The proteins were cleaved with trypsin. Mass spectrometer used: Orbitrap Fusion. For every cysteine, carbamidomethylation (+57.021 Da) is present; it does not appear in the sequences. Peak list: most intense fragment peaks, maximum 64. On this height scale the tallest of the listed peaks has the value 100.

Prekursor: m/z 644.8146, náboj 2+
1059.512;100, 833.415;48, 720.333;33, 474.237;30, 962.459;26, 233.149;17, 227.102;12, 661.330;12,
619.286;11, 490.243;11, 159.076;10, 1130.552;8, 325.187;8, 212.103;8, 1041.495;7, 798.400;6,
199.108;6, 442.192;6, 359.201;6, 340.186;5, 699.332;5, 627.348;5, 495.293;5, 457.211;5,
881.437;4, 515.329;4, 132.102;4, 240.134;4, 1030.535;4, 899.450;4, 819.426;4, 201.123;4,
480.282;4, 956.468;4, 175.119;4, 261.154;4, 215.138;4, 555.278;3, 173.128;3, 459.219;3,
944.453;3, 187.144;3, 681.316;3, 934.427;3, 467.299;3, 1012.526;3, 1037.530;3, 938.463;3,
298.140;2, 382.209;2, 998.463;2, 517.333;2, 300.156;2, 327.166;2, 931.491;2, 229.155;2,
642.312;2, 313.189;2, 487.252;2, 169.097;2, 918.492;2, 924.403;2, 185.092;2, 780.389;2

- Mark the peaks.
  * 175.12 = y1
* 359.20 = y3
* 490.24 = y4
* 619.29 = y5
* 720.33 = y6
* 833.42 = y7
* 962.46 = y8
* 1059.51 = y9
* 1130.55 = y10
* 159.08 = b2
* 327.17 = b4
* 944.45 = y8-18
* 1041.50 = y9-18
* 212.10 = b3-18
* 169.10 = internal AP
* 185.09 = internal PS
* 187.14 = internal IT-28
* 199.11 = internal PE-28
* 215.14 = internal IT
* 227.10 = internal PE
* 240.13 = internal AAP
* 298.14 = internal APE
* 340.19 = internal PEI

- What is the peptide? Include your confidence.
  SAAPEITEMPSR - 0.99

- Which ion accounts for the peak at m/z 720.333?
  The peak at m/z 720.333 comes from y6, that is, the last 6 residues (TEMPSR), charge 1+.